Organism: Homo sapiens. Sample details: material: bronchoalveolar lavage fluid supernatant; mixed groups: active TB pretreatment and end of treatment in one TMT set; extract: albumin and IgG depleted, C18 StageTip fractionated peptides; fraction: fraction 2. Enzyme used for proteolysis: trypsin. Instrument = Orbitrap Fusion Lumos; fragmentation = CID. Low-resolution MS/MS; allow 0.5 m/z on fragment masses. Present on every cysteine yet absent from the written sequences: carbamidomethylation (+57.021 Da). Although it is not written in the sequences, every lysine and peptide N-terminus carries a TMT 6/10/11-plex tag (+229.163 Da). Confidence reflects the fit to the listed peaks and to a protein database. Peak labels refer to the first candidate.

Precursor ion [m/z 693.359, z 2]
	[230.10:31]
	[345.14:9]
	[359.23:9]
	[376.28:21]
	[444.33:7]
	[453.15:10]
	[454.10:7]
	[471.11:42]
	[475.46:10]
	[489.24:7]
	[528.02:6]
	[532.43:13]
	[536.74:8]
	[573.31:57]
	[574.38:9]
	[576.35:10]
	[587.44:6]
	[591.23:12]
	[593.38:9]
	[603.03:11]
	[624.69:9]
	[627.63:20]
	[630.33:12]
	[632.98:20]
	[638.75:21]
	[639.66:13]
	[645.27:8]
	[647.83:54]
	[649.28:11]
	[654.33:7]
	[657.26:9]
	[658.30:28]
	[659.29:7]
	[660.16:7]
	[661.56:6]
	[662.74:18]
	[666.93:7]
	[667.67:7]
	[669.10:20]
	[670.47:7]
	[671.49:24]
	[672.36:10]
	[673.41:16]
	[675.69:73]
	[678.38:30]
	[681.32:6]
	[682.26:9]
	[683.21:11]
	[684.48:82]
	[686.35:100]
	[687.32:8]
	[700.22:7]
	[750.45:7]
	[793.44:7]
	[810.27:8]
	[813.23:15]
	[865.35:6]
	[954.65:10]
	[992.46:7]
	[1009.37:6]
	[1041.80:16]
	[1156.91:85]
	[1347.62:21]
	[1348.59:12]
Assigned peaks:
y_2	230.10
y_3	345.14
y_6	603.03
y_7	700.22
y_8	813.23
b_2	444.33
b_3	573.31
b_4	686.35
b_7	954.65
b_8	1041.80
y_5-H2O	528.02
y_7-H2O	682.26
y_7-NH3	683.21
a_4	658.30
prec-H2O^2	684.48
b_3+i	574.38
b_4+i	687.32
Likeliest peptide: TLEIPGNSDPN (confidence 99%)
Chemical formula: C56[13C]4H97N14[15N]O22; Theoretical neutral mass: 1384.7037 Da; Explained intensity: 36%; Bond coverage: 7 of 10